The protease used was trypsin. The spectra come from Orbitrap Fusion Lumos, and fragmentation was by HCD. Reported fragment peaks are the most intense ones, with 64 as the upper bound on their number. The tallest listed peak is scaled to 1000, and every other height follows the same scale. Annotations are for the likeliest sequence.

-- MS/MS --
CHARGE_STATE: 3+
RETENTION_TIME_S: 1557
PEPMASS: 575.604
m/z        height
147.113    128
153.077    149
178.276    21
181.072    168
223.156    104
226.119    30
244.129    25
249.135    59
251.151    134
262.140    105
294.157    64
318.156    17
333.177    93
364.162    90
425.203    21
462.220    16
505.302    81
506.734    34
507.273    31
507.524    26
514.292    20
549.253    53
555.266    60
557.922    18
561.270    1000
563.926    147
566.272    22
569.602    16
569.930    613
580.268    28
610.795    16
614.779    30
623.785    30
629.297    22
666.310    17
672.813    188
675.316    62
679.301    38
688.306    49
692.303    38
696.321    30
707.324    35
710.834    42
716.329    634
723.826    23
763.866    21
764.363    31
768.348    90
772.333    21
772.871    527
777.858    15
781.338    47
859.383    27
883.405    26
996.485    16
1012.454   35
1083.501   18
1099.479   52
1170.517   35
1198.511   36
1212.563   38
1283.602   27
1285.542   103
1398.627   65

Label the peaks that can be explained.
716.329 y_12++ | 569.930 p-NH3+++ | 772.871 y_13++ | 672.813 y_11++ | 181.072 b_1+ | 153.077 a_1+ | 147.113 y_1+ | 262.140 y_2+ | 333.177 y_3+ | 294.157 b_2+ | 549.253 y_5+ | 688.306 b_11-NH3++ | 781.338 b_13-NH3++ | 679.301 y_6-NH3+ | 707.324 y_12-H2O++ | 1012.454 b_8-NH3+ | 506.734 b_8-NH3++ | 764.363 y_13-NH3++ | 623.785 b_10-NH3++ | 696.321 y_6+ | 580.268 b_9-NH3++ | 859.383 y_7+ | 244.129 y_2-H2O+ | 723.826 b_12-NH3++ | 629.297 y_10++ | 763.866 y_13-H2O++ | 425.203 b_7-NH3++ | 462.220 y_4+ | 569.602 p-H2O+++

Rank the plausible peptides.
[Carbamyl]-HLSSQNRYFSEADK
Certainty: 90%

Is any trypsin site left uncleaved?
1, on the C-terminal side of R7.